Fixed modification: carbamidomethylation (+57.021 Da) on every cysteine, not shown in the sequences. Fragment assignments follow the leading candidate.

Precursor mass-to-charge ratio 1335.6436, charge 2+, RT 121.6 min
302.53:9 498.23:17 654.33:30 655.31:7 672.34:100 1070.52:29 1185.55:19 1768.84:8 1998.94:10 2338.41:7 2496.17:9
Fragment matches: 672.34 [y5], 1070.52 [y9], 1185.55 [y10], 1998.94 [b18], 2496.17 [b22], 654.33 [y5-H2O], 655.31 [y5-NH3], 1768.84 [b16-H2O], 498.23 [internal DPER]
Hits:
  WTQAILDLMQAVDDSVPDPERDR, 60%
Observed mass: 2669.273 Da

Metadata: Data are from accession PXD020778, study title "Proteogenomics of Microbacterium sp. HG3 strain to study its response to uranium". Derived from Microbacterium sp. Conditions of this sample: strain: HG3. Proteins were proteolysed with trypsin. Instrument of acquisition: Q Exactive HF.